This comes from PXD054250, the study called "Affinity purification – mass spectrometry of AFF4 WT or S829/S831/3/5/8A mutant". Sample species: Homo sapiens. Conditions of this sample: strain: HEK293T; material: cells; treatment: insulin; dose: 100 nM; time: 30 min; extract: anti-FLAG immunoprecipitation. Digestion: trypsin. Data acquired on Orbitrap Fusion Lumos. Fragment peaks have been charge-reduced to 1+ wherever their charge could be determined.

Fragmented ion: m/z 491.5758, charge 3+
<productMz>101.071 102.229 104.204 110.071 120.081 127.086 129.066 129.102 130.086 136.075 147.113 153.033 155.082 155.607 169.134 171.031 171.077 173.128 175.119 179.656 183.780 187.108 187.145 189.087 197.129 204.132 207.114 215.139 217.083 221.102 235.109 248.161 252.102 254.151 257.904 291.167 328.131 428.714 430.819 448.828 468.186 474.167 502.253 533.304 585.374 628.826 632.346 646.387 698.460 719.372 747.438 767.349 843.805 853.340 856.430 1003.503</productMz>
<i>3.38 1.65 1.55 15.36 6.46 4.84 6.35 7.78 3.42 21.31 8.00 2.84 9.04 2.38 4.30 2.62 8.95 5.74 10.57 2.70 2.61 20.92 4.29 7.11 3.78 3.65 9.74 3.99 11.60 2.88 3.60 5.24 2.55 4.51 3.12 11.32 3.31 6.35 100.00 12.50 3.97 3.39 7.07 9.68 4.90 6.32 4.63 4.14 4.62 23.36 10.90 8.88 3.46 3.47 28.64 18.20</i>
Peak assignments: 110.071 -> imm. H | 120.081 -> imm. F | 175.119 -> y1 | 189.087 -> a2 | 217.083 -> b2 | 254.151 -> int(GPV) | 428.714 -> y7^2 | 502.253 -> y8^2 | 628.826 -> y11^2 | 632.346 -> y5 | 719.372 -> y6 | 856.430 -> y7 | 1003.503 -> y8
Likeliest peptide: TDGPVFHSNTLER
Probability: 0.99
Mods: none; Elemental formula: C63H97N19O22; Theoretical neutral mass: 1471.7056 Da; Organism: Homo sapiens